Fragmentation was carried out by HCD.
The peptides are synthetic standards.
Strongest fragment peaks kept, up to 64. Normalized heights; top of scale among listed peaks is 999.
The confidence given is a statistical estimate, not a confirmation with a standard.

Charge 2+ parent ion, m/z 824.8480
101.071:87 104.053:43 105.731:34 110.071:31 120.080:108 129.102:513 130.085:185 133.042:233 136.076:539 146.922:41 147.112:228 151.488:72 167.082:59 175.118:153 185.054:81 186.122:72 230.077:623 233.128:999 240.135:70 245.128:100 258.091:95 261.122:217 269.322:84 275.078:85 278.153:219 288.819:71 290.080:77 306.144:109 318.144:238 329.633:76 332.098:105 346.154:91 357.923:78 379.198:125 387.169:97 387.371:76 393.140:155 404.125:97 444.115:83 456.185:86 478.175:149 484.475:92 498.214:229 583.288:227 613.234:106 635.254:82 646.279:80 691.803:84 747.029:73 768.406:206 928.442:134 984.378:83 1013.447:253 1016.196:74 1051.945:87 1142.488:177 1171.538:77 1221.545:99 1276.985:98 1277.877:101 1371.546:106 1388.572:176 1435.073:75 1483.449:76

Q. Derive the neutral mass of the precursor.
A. Using (m/z − 1.00728) × 2, the mass is 1647.681 Da.

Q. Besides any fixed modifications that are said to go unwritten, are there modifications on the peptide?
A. Yes. Mods: carbamidomethylation on C4 and carbamidomethylation on C7.

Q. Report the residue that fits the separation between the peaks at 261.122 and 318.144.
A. The match is glycine (G): gap 57.022, residue mass 57.021.

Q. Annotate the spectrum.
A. [(147.112, "y1"), (278.153, "y2"), (379.198, "y3"), (583.288, "y5"), (768.406, "y7"), (928.442, "y8"), (1388.572, "y12"), (261.122, "b2"), (318.144, "b3"), (478.175, "b4"), (1371.546, "b12"), (129.102, "y1-H2O"), (130.085, "y1-NH3"), (233.128, "a2"), (186.122, "internal-GK"), (275.078, "internal-C[+57.0215]N"), (290.080, "internal-EC[+57.0215]"), (306.144, "internal-GFT"), (346.154, "internal-C[+57.0215]GK"), (404.125, "internal-C[+57.0215]NE"), (104.053, "immonium M"), (120.080, "immonium F"), (133.042, "immonium C(cam)"), (136.076, "immonium Y")]

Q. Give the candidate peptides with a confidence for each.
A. PYGC[+57.0215]NEC[+57.0215]GKGFTMK
Assignment confidence: very strong, 99%

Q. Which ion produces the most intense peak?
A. The ion observed at m/z 233.128 is a2. It represents the first 2 residues (PY), charge 1+, minus CO.